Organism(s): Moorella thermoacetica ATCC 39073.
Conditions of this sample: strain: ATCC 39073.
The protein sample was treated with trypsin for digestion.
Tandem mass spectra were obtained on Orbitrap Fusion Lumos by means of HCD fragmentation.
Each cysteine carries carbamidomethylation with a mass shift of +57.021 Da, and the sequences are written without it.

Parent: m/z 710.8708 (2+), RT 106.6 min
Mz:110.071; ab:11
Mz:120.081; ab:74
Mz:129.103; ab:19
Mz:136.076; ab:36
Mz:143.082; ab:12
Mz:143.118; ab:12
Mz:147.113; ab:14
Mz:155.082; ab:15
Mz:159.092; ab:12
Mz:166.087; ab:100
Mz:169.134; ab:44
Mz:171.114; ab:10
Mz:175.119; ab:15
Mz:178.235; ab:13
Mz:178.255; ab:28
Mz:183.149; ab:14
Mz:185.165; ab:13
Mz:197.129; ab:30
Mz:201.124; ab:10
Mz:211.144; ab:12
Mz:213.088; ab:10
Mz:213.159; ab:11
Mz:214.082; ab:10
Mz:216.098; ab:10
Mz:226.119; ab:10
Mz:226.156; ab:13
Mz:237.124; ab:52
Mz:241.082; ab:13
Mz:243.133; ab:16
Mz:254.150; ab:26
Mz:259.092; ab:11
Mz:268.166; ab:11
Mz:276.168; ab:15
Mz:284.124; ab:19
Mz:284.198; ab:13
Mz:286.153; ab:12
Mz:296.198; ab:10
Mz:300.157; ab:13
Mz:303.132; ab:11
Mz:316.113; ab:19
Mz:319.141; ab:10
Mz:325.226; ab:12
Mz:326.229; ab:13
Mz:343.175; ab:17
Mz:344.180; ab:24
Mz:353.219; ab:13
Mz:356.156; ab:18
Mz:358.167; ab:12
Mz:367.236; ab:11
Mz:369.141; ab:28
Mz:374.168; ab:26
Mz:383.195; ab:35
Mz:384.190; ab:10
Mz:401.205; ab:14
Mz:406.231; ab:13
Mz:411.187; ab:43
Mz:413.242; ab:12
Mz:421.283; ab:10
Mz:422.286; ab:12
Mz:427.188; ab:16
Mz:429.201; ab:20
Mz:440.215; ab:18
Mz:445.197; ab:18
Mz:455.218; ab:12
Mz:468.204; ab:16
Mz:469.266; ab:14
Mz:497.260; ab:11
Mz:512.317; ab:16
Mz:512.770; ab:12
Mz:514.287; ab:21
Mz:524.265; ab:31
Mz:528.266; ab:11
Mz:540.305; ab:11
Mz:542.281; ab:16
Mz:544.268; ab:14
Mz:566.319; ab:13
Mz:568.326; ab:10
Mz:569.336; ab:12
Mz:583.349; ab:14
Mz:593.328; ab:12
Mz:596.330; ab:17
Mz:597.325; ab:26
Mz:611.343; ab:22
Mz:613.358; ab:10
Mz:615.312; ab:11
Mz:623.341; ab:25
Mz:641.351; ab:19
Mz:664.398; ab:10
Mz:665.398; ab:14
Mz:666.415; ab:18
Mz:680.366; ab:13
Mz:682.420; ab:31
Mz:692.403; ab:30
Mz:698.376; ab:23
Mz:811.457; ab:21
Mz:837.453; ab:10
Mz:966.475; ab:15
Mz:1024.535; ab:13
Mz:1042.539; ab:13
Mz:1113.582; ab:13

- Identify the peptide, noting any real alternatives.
  EEGLLVGISSGAAAF (confidence 0.99)

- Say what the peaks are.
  {"immonium F": 120.081, "y1": 166.087, "int(SGA)": 216.098, "y2": 237.124, "b2-H2O": 241.082, "b2": 259.092, "int(GLL)": 284.198, "int(EGL)": 300.157, "int(SSGA)": 303.132, "b3": 316.113, "a4": 401.205, "b4-H2O": 411.187, "int(EGLL)": 413.242, "b4": 429.201, "a5": 514.287, "b5-H2O": 524.265, "b5": 542.281, "a6": 613.358, "b6-H2O": 623.341, "b6": 641.351, "b7-H2O": 680.366, "b7": 698.376, "b8": 811.457, "b11-H2O": 1024.535, "b11": 1042.539, "b12": 1113.582}

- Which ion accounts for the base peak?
  m/z 166.087: y1, the last residue (F), charge 1+.

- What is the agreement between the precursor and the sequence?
  Calculated m/z: 710.8696; error: +1.7 ppm.

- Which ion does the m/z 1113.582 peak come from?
  m/z 1113.582 is due to b12, that is, the first 12 residues (EEGLLVGISSGA), charge 1+.

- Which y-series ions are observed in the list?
  y1 and y2.